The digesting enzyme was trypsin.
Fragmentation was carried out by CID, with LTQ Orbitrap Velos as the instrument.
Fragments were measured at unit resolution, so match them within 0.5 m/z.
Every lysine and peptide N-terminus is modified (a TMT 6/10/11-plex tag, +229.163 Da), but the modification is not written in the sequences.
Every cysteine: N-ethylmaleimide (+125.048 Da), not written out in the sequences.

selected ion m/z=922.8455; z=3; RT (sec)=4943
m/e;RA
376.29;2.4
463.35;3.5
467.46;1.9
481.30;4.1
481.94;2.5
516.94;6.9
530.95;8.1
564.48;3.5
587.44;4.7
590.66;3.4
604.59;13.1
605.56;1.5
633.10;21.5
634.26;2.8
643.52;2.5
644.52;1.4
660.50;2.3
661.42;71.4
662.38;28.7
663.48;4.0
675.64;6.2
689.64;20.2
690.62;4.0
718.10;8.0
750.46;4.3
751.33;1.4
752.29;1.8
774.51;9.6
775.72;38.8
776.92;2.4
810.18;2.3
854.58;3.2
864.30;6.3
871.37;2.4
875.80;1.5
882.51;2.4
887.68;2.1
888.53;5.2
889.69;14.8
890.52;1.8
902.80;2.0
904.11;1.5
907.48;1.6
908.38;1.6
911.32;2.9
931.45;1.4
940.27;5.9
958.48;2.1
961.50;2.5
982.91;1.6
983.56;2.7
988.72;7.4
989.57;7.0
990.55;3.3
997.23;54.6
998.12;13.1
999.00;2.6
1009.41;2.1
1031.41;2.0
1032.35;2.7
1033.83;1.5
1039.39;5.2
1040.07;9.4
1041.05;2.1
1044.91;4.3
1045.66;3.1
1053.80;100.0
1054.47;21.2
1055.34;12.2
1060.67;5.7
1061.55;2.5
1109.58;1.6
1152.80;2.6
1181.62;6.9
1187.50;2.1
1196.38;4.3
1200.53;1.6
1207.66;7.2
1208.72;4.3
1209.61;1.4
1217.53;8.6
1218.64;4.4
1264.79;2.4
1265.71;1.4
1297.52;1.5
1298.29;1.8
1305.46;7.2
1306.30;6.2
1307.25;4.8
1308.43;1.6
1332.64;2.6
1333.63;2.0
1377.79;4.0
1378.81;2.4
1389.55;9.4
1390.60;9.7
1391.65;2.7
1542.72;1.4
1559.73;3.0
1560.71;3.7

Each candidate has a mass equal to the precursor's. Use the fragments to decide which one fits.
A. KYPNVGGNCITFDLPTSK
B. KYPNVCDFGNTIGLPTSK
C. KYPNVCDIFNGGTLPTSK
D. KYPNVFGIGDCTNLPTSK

Option D. Looking at matched b and y ions, we get 18 for A, 19 for B, 20 for C and 33 for D.

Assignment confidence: 0.99
Fragment matches: 1053.80: b14²⁺ | 661.42: y4 | 997.23: b13²⁺ | 775.72: b10²⁺ | 662.38: y4 isotope | 633.10: b7²⁺ | 689.64: b8²⁺ | 889.69: b11²⁺ | 604.59: b6²⁺ | 1390.60: y10 isotope | 774.51: y5 | 1389.55: y10 | 1217.53: y8 | 530.95: b5²⁺ | 1207.66: b6 | 1060.67: b5 | 888.53: y6 | 587.44: b1 | 1218.64: y8 isotope | 750.46: b2 | 1208.72: b6 isotope | 481.30: b4²⁺ | 1377.79: b8 | 463.35: y2 | 1559.73: y12 | 1332.64: y9 | 1061.55: b5 isotope | 961.50: b4 | 1378.81: b8 isotope | 376.29: y1 | 1264.79: b7 | 1333.63: y9 isotope | 1265.71: b7 isotope | 751.33: b2 isotope